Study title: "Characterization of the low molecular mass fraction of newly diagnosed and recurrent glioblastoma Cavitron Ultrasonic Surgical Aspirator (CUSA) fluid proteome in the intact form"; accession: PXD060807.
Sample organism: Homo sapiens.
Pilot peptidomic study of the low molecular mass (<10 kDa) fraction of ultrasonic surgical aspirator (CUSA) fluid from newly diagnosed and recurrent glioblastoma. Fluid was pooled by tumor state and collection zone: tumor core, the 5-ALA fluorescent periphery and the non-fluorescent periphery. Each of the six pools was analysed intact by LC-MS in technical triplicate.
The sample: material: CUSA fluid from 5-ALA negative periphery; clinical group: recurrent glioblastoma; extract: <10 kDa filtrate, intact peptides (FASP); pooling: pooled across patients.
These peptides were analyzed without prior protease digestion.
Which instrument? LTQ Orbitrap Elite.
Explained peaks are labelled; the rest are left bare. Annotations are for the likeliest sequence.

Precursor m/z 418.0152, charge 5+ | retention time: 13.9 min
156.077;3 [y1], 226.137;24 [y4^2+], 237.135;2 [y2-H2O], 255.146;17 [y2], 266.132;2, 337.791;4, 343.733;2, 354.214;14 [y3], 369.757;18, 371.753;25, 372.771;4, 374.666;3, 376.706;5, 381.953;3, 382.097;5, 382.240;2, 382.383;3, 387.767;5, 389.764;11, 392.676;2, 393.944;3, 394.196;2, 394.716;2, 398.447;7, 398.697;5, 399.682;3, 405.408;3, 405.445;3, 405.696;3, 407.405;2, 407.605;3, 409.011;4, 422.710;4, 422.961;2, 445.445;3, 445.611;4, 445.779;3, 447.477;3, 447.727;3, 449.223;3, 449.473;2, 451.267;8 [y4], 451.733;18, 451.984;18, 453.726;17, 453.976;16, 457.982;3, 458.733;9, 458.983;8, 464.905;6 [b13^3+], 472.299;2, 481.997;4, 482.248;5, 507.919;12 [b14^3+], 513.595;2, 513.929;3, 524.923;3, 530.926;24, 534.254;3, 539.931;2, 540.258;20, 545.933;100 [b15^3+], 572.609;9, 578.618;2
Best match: GSLPQKSHGRTQDENPVVH
Certainty: 0.90
Modifications: none; Formula: C87H140N30O30; Monoisotopic mass: 2085.0352 Da; Mass error: +2.1 ppm; Explained intensity: 36%; Cleavages seen: 6 of 18; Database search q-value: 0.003; Protein match: Myelin basic protein (MBP, P02686)